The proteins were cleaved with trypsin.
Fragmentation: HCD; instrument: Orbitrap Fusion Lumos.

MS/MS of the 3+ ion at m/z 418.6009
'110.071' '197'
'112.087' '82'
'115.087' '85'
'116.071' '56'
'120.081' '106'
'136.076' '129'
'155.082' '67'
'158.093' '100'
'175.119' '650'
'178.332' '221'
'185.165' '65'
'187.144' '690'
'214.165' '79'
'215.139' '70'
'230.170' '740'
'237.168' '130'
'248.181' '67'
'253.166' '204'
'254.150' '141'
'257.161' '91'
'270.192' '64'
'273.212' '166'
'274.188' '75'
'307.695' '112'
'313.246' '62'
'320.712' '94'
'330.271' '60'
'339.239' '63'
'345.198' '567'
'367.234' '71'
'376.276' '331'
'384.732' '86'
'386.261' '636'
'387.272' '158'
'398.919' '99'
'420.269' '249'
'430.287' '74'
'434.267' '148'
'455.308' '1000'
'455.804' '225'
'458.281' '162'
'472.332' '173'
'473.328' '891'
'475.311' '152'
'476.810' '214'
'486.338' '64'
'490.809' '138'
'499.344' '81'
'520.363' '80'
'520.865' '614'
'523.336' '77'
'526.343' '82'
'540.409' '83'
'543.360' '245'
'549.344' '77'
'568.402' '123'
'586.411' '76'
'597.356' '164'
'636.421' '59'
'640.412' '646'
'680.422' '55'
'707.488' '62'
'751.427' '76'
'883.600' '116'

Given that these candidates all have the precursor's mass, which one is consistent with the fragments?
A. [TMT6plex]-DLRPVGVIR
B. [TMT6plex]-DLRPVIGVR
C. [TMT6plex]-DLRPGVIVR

Which one? C, [TMT6plex]-DLRPGVIVR. Matched b and y ions by option: 10 for A, 10 for B and 14 for C.

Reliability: 99%
Labelled peaks: y8++ (455.308) | intact tag (230.170) | y1+ (175.119) | y6+ (640.412) | b1+ (345.198) | y5+ (543.360) | b3-NH3+ (597.356) | b2+ (458.281) | y3+ (387.272) | b6++ (434.267) | internal PGV (254.150) | b7++ (490.809) | b3++ (307.695) | y1-NH3+ (158.093) | y6++ (320.712) | y2-NH3+ (257.161) | b5++ (384.732) | Imm-R-NH3 (112.087) | b5-NH3+ (751.427) | y2+ (274.188) | a2+ (430.287) | internal PGVI (367.234) | y4+ (486.338)